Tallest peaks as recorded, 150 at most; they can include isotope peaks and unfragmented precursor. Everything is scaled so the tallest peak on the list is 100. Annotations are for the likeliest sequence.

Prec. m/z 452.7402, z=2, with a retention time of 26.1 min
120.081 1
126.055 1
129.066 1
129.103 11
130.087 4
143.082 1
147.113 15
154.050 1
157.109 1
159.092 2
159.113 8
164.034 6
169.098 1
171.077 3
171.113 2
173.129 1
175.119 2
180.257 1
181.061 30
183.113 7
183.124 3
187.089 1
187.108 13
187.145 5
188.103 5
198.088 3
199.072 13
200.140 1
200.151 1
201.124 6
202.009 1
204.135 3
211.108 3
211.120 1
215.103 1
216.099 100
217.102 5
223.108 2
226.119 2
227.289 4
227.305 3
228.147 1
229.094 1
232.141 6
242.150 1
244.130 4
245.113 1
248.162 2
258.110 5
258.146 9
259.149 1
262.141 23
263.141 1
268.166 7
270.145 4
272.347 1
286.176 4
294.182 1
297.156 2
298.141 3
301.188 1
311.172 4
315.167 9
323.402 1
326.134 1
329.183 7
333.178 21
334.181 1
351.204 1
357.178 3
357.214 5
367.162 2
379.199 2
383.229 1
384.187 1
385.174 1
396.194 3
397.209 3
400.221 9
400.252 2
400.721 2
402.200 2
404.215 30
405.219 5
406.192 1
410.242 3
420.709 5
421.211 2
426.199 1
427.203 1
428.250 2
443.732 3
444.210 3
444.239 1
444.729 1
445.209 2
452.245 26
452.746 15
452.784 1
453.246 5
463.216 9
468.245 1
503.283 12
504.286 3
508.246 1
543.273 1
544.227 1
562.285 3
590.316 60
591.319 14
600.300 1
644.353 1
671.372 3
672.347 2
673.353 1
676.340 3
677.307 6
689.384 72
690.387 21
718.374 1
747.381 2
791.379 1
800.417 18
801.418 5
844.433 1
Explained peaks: 129.103 [y1-H2O]; 130.087 [y1-NH3]; 143.082 [AA internal]; 147.113 [y1]; 159.113 [VS-CO internal]; 169.098 [VS-H2O internal]; 171.113 [VA internal]; 187.108 [VS internal]; 188.103 [a2]; 198.088 [b2-H2O]; 199.072 [b2-NH3]; 216.099 [b2]; 217.102 [b2 M+1]; 242.150 [VAA internal]; 244.130 [y2-H2O]; 245.113 [y2-NH3]; 258.110 [AAD internal]; 258.146 [SVA internal]; 259.149 [SVA internal M+1]; 262.141 [y2]; 263.141 [y2 M+1]; 268.166 [VSV-H2O internal]; 286.176 [VSV internal]; 297.156 [b3-H2O]; 298.141 [b3-NH3]; 315.167 [b3]; 329.183 [SVAA internal]; 333.178 [y3]; 334.181 [y3 M+1]; 357.178 [VAAD internal]; 357.214 [VSVA internal]; 384.187 [b4-H2O]; 385.174 [b4-NH3]; 400.221 [y8-H2O++]; 400.721 [y8-H2O++ M+1]; 402.200 [b4]; 404.215 [y4]; 405.219 [y4 M+1]; 443.732 [prec-H2O++]; 503.283 [y5]; 504.286 [y5 M+1]; 590.316 [y6]; 591.319 [y6 M+1]; 671.372 [y7-H2O]; 689.384 [y7]; 690.387 [y7 M+1]; 800.417 [y8-NH3]; 801.418 [y8-NH3 M+1]
Best match: SQVSVAADK (confidence 0.99)
Modifications: none | Error: -0.3 ppm | Share of listed intensity explained: 70% | Bonds covered: 7 of 8 | Residues the ladder does not order: S1-Q2

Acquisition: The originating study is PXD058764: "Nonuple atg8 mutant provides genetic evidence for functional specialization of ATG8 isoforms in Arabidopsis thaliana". The sample derives from Arabidopsis thaliana. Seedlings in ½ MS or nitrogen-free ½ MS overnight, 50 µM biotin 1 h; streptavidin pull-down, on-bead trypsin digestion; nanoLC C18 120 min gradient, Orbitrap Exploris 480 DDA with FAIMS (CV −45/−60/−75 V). Experimental condition: strain: Col-0; material: seedlings, 7-day-old; extract: streptavidin pull-down of biotinylated proteins, on-bead trypsin digest. Protease for the digest: trypsin. The instrument was Orbitrap Exploris 480, and the fragmentation method was HCD.